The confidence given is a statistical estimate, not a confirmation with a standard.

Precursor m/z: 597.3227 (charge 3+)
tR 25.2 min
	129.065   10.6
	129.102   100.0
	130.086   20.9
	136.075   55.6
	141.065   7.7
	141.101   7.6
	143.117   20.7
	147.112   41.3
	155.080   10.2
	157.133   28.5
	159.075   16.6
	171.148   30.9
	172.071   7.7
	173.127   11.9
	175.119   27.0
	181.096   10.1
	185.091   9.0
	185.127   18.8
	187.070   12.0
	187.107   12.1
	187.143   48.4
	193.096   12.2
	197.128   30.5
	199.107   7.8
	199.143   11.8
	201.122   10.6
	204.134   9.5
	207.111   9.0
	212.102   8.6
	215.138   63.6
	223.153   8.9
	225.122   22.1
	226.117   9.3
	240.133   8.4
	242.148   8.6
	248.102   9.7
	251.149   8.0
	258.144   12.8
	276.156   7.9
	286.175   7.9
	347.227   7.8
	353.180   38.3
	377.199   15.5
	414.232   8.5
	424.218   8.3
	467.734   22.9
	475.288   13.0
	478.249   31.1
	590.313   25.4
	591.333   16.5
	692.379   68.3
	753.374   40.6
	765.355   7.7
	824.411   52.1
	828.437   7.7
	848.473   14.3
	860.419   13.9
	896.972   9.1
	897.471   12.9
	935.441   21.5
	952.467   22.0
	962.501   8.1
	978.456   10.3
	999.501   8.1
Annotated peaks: 147.112 -> y1 | 276.156 -> y2 | 377.199 -> y3 | 478.249 -> y4 | 591.333 -> y5 | 692.379 -> y6 | 848.473 -> y8 | 962.501 -> y9 | 199.143 -> b2 | 828.437 -> b8 | 999.501 -> b10 | 129.102 -> y1-H2O | 130.086 -> y1-NH3 | 258.144 -> y2-H2O | 171.148 -> a2
Suggested sequence: VVKSEVGENGVTLTTEK
Certainty: secure
PTMs: none
Elemental formula: C76H132N20O29
Calculated monoisotopic mass: 1788.9469 Da
Share of listed intensity explained: 31%
Bond coverage: 10 of 16
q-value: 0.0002
Precursor neutral mass: 1788.946 Da
Order not fixed by the main ion series: K3-E8

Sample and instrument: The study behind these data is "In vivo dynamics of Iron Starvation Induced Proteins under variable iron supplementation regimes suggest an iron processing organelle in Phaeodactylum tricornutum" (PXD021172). Species of origin: Phaeodactylum tricornutum. The digesting enzyme was trypsin. Spectrometer: Q Exactive Plus.